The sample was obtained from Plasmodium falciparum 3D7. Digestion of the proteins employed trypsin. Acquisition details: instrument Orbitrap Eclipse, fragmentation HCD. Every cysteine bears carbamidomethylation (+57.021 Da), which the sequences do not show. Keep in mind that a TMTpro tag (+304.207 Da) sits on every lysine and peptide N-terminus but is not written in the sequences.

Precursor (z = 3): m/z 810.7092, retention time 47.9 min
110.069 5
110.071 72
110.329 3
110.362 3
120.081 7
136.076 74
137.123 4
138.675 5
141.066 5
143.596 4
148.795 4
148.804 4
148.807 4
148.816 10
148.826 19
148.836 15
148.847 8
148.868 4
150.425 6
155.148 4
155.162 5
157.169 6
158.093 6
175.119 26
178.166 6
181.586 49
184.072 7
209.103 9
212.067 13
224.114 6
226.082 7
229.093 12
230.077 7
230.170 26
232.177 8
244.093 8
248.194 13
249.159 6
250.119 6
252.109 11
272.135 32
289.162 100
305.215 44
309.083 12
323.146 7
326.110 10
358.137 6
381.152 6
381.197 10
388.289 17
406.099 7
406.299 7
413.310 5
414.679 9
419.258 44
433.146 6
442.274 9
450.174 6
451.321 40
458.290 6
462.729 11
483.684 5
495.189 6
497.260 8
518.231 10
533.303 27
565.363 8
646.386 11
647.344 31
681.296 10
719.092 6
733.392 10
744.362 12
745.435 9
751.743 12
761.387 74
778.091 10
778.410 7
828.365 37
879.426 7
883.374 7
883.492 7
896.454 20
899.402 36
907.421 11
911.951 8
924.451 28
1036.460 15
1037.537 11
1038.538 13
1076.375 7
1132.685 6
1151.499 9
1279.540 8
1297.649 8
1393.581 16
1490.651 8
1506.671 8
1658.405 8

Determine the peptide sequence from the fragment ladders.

The precursor, m/z 810.7092 with charge state 3+, has neutral mass 2429.106 Da.

y series, read from the C-terminus, beginning at water plus a proton (19.018):
y1 175.119: +156.101 = R
y2 289.162: +114.043 = N
y4 518.231: +229.069 = a gap (could be D + N, in either order)
y5 681.296: +163.065 = Y
y6 828.365: +147.069 = F
y7 899.402: +71.037 = A
y8 1036.460: +137.058 = H
y10 1279.540: +243.080 = a gap (could be D + Q, or E + N, in either order)
y11 1393.581: +114.041 = N
y12 1506.671: +113.090 = L/I
Remaining mass between the last y ion and MH+: 923.44 = a gap (residues unknown)

b ladder, starting at 1.007 for a proton, read from the N-terminus:
b1 419.258: +418.251 = N with the terminal +304.21
b2 533.303: +114.045 = N
b3 647.344: +114.041 = N
b4 761.387: +114.043 = N
b5 924.451: +163.064 = Y
b6 1037.537: +113.086 = L/I

The steps fix NNNNYLN{243.080}HAFY{229.069}NR, where a mass stands for residues that they leave open. L = Leu or Ile.

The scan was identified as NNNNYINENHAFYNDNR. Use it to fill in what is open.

243.080 = EN (calculated 243.086)
229.069 = ND (calculated 229.070)
Its calculated mass is 2429.107 Da, and the precursor gives 2429.106.

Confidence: 0.99
Matched peaks: 110.071 Imm-H, 120.081 Imm-F, 136.076 Imm-Y, 158.093 y1-NH3+, 175.119 y1+, 209.103 int HA, 224.114 int NH-CO, 226.082 int NE-H2O, 229.093 int NN, 230.077 int ND, 244.093 int NE, 252.109 int NH, 272.135 y2-NH3+, 289.162 y2+, 305.215 tag ion, 323.146 int NHA, 358.137 int NEN, 381.152 int ENH, 419.258 b1+, 518.231 y4+, 533.303 b2+, 647.344 b3+, 681.296 y5+, 733.392 a4+, 744.362 b4-NH3+, 761.387 b4+, 828.365 y6+, 896.454 a5+, 899.402 y7+, 907.421 b5-NH3+, 924.451 b5+, 1036.460 y8+, 1037.537 b6+, 1038.538 b6+ M+1, 1279.540 y10+, 1393.581 y11+, 1506.671 y12+